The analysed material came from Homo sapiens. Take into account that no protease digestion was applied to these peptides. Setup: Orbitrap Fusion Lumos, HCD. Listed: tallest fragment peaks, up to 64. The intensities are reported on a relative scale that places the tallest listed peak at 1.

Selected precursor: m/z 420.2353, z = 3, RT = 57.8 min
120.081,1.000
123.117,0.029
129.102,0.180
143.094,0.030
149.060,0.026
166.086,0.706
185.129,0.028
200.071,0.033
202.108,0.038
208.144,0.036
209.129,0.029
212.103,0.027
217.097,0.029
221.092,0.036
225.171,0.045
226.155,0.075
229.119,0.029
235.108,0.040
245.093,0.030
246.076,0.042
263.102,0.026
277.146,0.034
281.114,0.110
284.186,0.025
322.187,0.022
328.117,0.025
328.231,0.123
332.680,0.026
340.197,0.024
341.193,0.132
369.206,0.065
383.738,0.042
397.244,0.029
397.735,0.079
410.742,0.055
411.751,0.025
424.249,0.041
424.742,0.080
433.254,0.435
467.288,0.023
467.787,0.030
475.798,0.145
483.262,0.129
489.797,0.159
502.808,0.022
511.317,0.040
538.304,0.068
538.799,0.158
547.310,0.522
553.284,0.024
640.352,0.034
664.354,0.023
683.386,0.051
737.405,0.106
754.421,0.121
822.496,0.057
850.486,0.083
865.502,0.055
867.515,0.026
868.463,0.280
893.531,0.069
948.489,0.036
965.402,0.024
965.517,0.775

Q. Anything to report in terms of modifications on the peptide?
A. No, none.

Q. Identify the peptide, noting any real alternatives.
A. KPNANRIALDF
P(correct): 99%
Lower-ranked matches: none

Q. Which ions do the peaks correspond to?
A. immonium F at 120.081, y1 at 166.086, int IA at 185.129, b2-H2O at 208.144, b2-NH3 at 209.129, int PN at 212.103, b2 at 226.155, int LD at 229.119, y2-H2O at 263.102, y2 at 281.114, b3-H2O at 322.187, b6-NH3 2+ at 332.680, b3 at 340.197, b6 2+ at 341.193, b7 2+ at 397.735, b8-H2O 2+ at 424.249, b8 2+ at 433.254, b9 2+ at 489.797, b10-H2O 2+ at 538.304, b10-NH3 2+ at 538.799, b10 2+ at 547.310, int PNANR at 553.284, b6-NH3 at 664.354, b8 at 865.502

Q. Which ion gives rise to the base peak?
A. The annotation at m/z 120.081 is immonium F, which stands for the immonium ion of phenylalanine.

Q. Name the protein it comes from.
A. Galectin-3 (LGALS3, P17931), residues 139 to 149.

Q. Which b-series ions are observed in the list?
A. b2, b3, b6, b7, b8, b9 and b10.